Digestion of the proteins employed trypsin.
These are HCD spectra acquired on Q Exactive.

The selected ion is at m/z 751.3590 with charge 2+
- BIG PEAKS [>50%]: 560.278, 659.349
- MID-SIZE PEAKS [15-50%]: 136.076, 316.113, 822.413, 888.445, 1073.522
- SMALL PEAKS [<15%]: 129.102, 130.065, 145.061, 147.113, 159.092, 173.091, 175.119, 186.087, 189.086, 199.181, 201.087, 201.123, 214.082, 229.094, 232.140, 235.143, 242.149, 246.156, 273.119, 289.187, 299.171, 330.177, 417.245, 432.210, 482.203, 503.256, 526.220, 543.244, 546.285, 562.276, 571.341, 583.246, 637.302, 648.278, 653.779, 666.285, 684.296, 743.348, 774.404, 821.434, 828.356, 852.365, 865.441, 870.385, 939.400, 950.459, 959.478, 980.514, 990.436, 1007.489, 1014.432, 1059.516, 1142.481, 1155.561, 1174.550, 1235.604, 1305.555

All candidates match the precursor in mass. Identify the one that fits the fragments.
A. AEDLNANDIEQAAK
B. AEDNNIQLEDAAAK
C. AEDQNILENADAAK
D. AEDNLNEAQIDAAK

The answer is A.

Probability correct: 99%
Identified fragments: y1-H2O (129.102), y1 (147.113), a2 (173.091), b2 (201.087), y2-NH3 (201.123), y3 (289.187), internal-LNA (299.171), b3 (316.113), y4 (417.245), b5-NH3 (526.220), b5 (543.244), y5 (546.285), y7 (774.404), y8 (888.445), b9-NH3 (939.400), y9 (959.478), y10 (1073.522)